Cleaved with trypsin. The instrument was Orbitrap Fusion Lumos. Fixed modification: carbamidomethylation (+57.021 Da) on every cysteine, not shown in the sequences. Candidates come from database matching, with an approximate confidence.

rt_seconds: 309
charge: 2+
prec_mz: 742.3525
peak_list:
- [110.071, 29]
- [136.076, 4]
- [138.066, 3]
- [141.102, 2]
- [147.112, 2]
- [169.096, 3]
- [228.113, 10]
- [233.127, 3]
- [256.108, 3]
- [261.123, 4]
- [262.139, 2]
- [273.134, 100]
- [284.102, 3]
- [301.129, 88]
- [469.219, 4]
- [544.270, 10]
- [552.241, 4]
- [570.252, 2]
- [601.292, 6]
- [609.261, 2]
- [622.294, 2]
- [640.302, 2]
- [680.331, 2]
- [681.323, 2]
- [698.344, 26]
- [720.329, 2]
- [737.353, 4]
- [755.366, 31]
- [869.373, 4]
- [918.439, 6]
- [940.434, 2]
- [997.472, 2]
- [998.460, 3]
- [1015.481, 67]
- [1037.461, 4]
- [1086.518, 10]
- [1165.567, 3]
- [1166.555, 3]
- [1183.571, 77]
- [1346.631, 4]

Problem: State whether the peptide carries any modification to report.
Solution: Nope.

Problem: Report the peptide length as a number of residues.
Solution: 14 residues in total.

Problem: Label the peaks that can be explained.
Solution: 273.13 (a2); 301.13 (b2); 1183.57 (y12); 1015.48 (y10); 755.37 (y8); 110.07 (imm(H)); 698.34 (y7); 544.27 (y5); 1086.52 (y11); 601.29 (y6); 737.35 (y8-H2O); 136.08 (imm(Y)); 552.24 (internal PGPGQD); 1346.63 (y13); 261.12 (internal YP); 469.22 (b4); 1165.57 (y12-H2O); 998.46 (y10-NH3); 233.13 (internal YP-CO); 169.10 (internal PA); 141.10 (internal PA-CO); 997.47 (y10-H2O); 147.11 (y1); 262.14 (y2); 940.43 (b9); 680.33 (y7-H2O); 681.32 (y7-NH3)

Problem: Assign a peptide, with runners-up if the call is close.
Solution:
1. HYPAPYGPGPGQDK, 99%

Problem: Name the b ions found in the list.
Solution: b2, b4 and b9.

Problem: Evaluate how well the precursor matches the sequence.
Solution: Error in ppm: +0.9 (calculated m/z 742.3519).

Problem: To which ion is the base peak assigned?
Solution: That peak, m/z 273.134, is a2: the first 2 residues (HY), charge 1+, minus CO.